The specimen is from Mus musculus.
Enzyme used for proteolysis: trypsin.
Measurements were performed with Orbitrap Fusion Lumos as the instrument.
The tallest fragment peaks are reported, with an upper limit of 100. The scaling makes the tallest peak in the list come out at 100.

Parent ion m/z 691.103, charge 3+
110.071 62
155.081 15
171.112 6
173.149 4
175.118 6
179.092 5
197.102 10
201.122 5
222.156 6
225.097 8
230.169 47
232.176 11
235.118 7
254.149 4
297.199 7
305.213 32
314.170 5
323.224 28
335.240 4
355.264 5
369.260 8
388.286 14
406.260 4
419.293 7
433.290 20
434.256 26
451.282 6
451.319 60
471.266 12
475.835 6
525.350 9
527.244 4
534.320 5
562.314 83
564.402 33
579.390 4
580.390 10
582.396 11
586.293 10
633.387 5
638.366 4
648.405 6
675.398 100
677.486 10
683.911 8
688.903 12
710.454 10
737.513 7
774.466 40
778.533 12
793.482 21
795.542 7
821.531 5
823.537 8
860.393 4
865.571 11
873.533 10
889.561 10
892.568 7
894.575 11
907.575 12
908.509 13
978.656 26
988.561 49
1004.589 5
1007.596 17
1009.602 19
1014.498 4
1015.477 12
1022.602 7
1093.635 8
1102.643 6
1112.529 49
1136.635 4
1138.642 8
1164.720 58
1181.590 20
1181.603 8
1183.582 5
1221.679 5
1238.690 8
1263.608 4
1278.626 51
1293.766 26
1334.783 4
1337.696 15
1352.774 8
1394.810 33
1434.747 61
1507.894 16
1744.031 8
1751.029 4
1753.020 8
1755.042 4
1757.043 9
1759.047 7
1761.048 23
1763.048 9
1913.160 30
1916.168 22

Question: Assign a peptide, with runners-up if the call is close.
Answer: (tmtpro)-K(tmtpro)QLADETLLK(tmtpro)
Assignment confidence: 99%

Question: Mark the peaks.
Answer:
m/z 451.319: y1
m/z 564.402: y2
m/z 677.486: y3
m/z 778.533: y4
m/z 907.575: y5
m/z 1022.602: y6
m/z 1093.635: y7
m/z 1334.783: y9
m/z 737.513: b1
m/z 369.260: b1^2
m/z 865.571: b2
m/z 433.290: b2^2
m/z 978.656: b3
m/z 525.350: b4^2
m/z 1164.720: b5
m/z 1293.766: b6
m/z 1394.810: b7
m/z 1507.894: b8
m/z 889.561: y5-18
m/z 1004.589: y6-18
m/z 688.903: b7-18^2
m/z 305.213: cleaved tag

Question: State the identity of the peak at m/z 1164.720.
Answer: What appears at m/z 1164.720 is b5, namely the first 5 residues (KQLAD), charge 1+.

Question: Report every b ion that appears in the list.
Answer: b1, b2, b3, b4, b5, b6, b7 and b8.

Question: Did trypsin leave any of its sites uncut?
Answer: The missed-cleavage count is 1, with no cut after K1.

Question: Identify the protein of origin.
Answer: Lamin-B1 (Lmnb1, P14733), residues 183 to 192.